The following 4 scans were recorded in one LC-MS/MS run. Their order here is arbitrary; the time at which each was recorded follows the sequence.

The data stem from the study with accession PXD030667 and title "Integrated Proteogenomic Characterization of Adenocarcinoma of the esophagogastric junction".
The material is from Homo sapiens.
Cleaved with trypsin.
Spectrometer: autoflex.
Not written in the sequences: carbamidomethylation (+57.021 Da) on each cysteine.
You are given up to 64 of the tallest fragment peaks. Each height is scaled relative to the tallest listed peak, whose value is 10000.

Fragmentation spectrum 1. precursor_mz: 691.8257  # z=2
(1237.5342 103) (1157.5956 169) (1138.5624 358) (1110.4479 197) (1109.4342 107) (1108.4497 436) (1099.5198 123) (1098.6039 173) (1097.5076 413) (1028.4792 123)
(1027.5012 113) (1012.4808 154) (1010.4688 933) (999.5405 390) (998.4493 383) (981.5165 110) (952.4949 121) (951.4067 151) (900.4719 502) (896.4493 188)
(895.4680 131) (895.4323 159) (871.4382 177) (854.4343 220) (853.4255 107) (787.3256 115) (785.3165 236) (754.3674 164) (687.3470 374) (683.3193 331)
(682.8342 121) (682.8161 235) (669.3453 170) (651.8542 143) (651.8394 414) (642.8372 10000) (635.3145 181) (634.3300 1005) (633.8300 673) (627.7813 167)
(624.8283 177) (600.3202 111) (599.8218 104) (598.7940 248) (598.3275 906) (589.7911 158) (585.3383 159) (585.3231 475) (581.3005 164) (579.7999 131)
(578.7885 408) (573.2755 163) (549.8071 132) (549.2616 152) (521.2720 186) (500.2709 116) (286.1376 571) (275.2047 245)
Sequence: DAVVGRPS(+79.97)MDKK (confident, 99%)
Fragment annotation: 275.2047 [y2]; 286.1376 [b3]; 500.2709 [y9-H3PO4++]; 521.2720 [y4]; 549.2616 [y9++]; 549.8071 [y10-H3PO4++]; 581.3005 [b6-NH3]; 585.3231 [y11-H3PO4++]; 589.7911 [y10-H2O++]; 598.3275 [b6]; 598.7940 [y10++]; 642.8372 [parent-H3PO4++]; 682.8161 [parent-H2O++]; 683.3193 [parent-NH3++]; 687.3470 [y6-H3PO4]; 785.3165 [y6]; 895.4323 [b9-H3PO4]; 900.4719 [y8-H3PO4]; 998.4493 [y8]; 999.5405 [y9-H3PO4]; 1010.4688 [b10-H3PO4]; 1097.5076 [y9]; 1098.6039 [y10-H3PO4]; 1108.4497 [b10]; 1138.5624 [b11-H3PO4]
tR = 16.8 min

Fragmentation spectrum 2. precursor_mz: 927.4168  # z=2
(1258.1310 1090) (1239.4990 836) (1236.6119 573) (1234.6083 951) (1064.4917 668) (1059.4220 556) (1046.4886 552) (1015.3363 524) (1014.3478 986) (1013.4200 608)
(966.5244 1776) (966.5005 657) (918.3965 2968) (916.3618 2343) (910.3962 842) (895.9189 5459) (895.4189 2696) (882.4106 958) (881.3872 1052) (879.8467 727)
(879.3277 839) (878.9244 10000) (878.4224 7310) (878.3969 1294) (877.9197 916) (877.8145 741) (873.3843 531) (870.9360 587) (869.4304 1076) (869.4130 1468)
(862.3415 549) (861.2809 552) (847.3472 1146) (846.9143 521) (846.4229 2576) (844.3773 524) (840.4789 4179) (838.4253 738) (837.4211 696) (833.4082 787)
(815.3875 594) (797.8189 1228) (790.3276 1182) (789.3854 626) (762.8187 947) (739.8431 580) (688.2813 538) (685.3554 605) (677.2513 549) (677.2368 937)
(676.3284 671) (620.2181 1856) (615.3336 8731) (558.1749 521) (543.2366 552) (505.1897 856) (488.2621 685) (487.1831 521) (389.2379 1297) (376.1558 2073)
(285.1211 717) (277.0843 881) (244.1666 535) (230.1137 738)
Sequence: M(+15.99)EVEDGLGS(+79.97)PKPEEIK (confident, 99%)
Fragment annotation: 277.0843 [b2]; 376.1558 [b3]; 389.2379 [y3]; 487.1831 [b4-H2O]; 505.1897 [b4]; 615.3336 [y5]; 620.2181 [b5]; 677.2513 [b6]; 739.8431 [y13++]; 789.3854 [y14++]; 790.3276 [b7]; 797.8189 [b14++]; 840.4789 [y7]; 847.3472 [b8]; 878.4224 [parent-H3PO4++]; 878.9244 [parent-H3PO4++ 13C]; 895.4189 [parent-CH4SO++]; 895.9189 [parent-CH4SO++ 13C]; 916.3618 [b9-H3PO4]; 918.3965 [parent-H2O++]; 966.5244 [y9-H3PO4]; 1013.4200 [b10-H3PO4]; 1014.3478 [b9]; 1046.4886 [y9-H2O]; 1064.4917 [y9]; 1234.6083 [y11]; 1239.4990 [b11]
tR = 31.7 min

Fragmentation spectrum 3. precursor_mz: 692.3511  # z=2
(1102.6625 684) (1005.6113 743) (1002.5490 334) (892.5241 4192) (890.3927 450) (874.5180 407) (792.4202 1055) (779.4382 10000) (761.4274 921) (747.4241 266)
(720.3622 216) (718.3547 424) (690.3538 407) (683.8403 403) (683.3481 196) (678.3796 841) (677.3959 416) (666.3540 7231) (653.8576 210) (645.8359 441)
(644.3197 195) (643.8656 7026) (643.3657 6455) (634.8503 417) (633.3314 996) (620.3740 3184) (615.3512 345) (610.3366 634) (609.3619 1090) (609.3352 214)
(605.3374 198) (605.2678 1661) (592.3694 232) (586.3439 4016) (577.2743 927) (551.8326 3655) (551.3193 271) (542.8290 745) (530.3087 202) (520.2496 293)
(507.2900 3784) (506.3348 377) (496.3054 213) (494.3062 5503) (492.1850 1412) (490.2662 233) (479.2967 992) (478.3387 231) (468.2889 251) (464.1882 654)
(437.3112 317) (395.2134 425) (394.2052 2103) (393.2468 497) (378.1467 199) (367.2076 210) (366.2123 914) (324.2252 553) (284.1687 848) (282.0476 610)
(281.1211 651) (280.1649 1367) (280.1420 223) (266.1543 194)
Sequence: GGS(+79.97)PLILGDPLHK (confident, 99%)
Fragment annotation: 281.1211 [b4-H3PO4]; 282.0476 [b3]; 284.1687 [y2]; 324.2252 [int(PLI)]; 394.2052 [b5-H3PO4]; 437.3112 [int(PLIL)]; 464.1882 [a5]; 492.1850 [b5]; 494.3062 [y4]; 507.2900 [b6-H3PO4]; 542.8290 [y10-H2O++]; 551.8326 [y10++]; 577.2743 [a6]; 586.3439 [y11-H3PO4++]; 605.2678 [b6]; 609.3352 [y5]; 609.3619 [int(PLILGD)]; 620.3740 [b7-H3PO4]; 643.3657 [parent-H3PO4++]; 643.8656 [parent-H3PO4++ 13C]; 666.3540 [y6]; 677.3959 [b8-H3PO4]; 683.3481 [parent-H2O++]; 683.8403 [parent-NH3++]; 690.3538 [a7]; 718.3547 [b7]; 761.4274 [y7-H2O]; 779.4382 [y7]; 792.4202 [b9-H3PO4]; 874.5180 [y8-H2O]; 890.3927 [b9]; 892.5241 [y8]; 1002.5490 [b11-H3PO4]; 1005.6113 [y9]; 1102.6625 [y10]
tR = 46.1 min

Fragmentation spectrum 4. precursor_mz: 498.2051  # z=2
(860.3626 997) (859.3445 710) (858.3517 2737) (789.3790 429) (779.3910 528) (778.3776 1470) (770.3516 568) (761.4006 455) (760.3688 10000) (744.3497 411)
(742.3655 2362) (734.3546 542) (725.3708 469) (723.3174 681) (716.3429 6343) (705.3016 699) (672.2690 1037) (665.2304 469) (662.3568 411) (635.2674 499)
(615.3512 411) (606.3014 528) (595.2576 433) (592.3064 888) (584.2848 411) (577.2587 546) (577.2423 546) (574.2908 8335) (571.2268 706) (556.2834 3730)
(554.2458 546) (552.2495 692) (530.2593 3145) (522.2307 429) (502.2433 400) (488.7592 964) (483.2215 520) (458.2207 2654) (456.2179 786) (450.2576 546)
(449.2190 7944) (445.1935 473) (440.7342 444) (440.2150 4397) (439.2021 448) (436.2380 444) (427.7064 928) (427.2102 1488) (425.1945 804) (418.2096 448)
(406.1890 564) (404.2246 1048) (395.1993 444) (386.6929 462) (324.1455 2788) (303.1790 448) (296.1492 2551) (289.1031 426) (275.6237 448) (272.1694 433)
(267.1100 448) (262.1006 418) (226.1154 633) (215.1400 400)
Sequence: HWTS(+79.97)TQR (fairly confident, 95%)
Fragment annotation: 296.1492 [a2]; 303.1790 [y2]; 324.1455 [b2]; 404.2246 [y3]; 425.1945 [b3]; 449.2190 [parent-H3PO4++]; 571.2268 [y4]; 574.2908 [y5-H3PO4]; 595.2576 [b5-H3PO4]; 672.2690 [y5]; 723.3174 [b6-H3PO4]; 760.3688 [y6-H3PO4]; 858.3517 [y6]
tR = 11.2 min